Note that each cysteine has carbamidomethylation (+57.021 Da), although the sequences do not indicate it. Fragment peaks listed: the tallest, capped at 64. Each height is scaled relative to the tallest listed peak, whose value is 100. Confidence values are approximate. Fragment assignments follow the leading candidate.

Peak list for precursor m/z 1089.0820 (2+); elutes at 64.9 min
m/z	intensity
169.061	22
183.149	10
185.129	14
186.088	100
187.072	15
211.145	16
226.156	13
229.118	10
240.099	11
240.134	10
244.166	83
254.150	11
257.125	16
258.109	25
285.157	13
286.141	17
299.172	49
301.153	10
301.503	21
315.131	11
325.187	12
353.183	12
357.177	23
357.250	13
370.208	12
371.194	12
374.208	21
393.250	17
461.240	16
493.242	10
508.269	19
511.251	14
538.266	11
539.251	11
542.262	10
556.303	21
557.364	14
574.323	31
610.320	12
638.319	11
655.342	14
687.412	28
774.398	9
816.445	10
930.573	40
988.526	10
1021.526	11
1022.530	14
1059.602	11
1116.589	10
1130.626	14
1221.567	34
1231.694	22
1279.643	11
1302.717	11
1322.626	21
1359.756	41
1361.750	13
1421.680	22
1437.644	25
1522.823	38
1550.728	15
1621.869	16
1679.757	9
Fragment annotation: 244.166 [y2], 357.250 [y3], 557.364 [y5], 930.573 [y8], 1059.602 [y9], 1231.694 [y11], 1302.717 [y12], 1359.756 [y13], 1522.823 [y14], 1621.869 [y15], 186.088 [b2], 299.172 [b3], 370.208 [b4], 655.342 [b7], 226.156 [y2-H2O], 169.061 [b2-NH3], 353.183 [b4-NH3], 538.266 [b6-H2O], 539.251 [b6-NH3], 638.319 [b7-NH3], 183.149 [internal-PL-CO], 185.129 [internal-IA], 187.072 [internal-GE], 211.145 [internal-PL], 229.118 [internal-EV], 240.099 [internal-AGE-H2O], 258.109 [internal-AGE], 286.141 [internal-GEV], 357.177 [internal-AGEV], 371.194 [internal-IAGE], 374.208 [internal-PLY], 461.240 [internal-PLYS], 574.323 [internal-PLYSL], 687.412 [internal-PLYSLI]
Best match: GQIAGEVYGATAEPLYSLIPK [near certain]
PTMs: none
Formula: C100H157N23O31
Calculated mass: 2176.1416 Da
Mass error: +3.6 ppm
Organism: Streptomyces peucetius
Apparently also in the isolation window: TAQQAEIDTPCELVDFWR/2 at m/z 1090.01, with 301.153 [b3], 508.269 [y3], 1221.567 [y9], 1322.626 [y10], 1437.644 [y11], 1550.728 [y12]

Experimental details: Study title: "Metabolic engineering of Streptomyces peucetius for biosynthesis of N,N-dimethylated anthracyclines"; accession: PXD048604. Sample source (organism): Streptomyces peucetius subsp. caesius. Enzyme used for proteolysis: trypsin. MS2 spectra: HCD, acquired on Q Exactive HF.